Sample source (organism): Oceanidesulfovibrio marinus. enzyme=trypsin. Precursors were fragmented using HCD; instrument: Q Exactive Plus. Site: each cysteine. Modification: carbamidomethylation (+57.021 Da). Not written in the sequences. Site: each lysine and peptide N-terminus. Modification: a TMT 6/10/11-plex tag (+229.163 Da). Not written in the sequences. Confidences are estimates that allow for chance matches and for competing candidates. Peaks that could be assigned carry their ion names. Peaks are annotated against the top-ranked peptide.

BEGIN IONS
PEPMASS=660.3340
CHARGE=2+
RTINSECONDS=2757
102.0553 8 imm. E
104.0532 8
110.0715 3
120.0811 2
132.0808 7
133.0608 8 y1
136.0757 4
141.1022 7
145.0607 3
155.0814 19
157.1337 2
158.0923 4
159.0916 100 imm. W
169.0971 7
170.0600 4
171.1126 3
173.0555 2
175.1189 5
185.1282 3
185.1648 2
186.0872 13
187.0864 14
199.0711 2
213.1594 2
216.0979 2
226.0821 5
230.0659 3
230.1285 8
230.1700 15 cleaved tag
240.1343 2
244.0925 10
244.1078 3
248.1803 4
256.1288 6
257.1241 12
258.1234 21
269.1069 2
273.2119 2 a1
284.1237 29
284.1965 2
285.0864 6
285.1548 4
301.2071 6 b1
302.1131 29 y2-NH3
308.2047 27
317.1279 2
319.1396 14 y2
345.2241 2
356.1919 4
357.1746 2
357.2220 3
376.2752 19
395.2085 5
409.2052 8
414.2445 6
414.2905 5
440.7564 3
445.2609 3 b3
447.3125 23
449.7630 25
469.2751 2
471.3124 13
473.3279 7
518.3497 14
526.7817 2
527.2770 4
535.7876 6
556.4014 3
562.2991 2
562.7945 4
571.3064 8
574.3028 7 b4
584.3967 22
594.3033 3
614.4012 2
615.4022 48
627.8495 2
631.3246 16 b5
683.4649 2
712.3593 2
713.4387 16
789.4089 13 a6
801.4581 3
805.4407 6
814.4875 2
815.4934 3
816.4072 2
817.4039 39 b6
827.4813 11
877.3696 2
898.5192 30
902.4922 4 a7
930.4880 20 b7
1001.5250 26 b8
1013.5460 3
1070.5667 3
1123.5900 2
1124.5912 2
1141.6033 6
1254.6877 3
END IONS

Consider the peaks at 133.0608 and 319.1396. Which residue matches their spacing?
Taking the difference yields 186.0788, in agreement with tryptophan (W), residue mass 186.0793.

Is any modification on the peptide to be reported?
No, there is none to report.

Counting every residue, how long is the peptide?
The peptide has 10 residues.

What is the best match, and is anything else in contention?
  AGSEGWIAWN (99%)

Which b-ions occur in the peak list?
b1, b3, b4, b5, b6, b7 and b8.